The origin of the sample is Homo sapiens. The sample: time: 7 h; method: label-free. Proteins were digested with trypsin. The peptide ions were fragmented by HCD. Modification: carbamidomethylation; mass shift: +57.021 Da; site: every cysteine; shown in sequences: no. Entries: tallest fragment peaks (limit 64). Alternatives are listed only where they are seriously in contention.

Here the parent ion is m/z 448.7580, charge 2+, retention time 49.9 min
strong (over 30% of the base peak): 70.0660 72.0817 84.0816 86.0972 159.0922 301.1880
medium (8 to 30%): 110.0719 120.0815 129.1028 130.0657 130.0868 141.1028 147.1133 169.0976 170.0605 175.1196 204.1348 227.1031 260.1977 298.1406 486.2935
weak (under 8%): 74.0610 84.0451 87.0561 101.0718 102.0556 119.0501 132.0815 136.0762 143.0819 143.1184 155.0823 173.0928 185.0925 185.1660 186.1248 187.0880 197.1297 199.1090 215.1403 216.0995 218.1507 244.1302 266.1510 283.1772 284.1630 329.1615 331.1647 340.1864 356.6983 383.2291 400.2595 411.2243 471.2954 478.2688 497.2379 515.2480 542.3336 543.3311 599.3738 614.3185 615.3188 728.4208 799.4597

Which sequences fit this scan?
PAEIPELK, probability 0.99

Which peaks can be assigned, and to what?
y1 147.11
y2 260.20
y4 486.29
y5 599.37
y6 728.42
y7 799.46
b2 169.10
b3 298.14
b4 411.22
y1-H2O 129.10
y1-NH3 130.09
a2 141.10
a4 383.23
int EIP 340.19
immonium P 70.07
immonium E-H2O 84.05
immonium K-NH3 84.08
immonium L/I 86.10
immonium E 102.06

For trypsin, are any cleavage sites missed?
No missed cleavages.

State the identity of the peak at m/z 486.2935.
The identity of the m/z 486.2935 peak is y4: the last 4 residues (PELK), charge 1+.

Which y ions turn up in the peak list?
y1, y2, y4, y5, y6 and y7.